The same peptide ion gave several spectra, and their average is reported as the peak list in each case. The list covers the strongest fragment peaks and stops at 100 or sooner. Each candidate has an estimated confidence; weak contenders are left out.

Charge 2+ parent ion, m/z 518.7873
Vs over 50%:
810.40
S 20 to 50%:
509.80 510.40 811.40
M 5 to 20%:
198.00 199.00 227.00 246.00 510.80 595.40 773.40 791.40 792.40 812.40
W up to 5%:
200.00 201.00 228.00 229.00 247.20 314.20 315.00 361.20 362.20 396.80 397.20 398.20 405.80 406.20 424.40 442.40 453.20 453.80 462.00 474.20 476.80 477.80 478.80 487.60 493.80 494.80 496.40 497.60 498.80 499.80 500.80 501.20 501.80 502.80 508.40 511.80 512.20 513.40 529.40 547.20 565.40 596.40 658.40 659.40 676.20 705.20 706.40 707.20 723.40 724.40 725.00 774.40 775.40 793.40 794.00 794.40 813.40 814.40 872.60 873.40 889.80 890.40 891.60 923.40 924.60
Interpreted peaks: 199.00 [a(2)], 227.00 [b(2)], 246.00 [y(2)], 314.20 [b(3)], 361.20 [y(3)], 405.80 [y(7) 2+], 508.40 [y(4)], 509.80 [p-H2O 2+], 512.20 [b(5)-NH3], 595.40 [y(5)], 596.40 [y(5) iso1], 723.40 [y(6)], 724.40 [y(6) iso1], 773.40 [b(7)-H2O], 791.40 [b(7)], 792.40 [b(7) iso1], 810.40 [y(7)], 811.40 [y(7) iso1], 890.40 [b(8)], 891.60 [b(8) iso1], 923.40 [y(8)], 924.60 [y(8) iso1]
Plausible peptides: {"IISQSFDVK": 0.99}
Chemical formula: C47H77N11O15 | Monoisotopic mass: 1035.5601 Da | Order taken from the database: none

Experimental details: The sample under study is from Danio rerio. The fragments were produced by CID. Fragment tolerance: 0.5 m/z.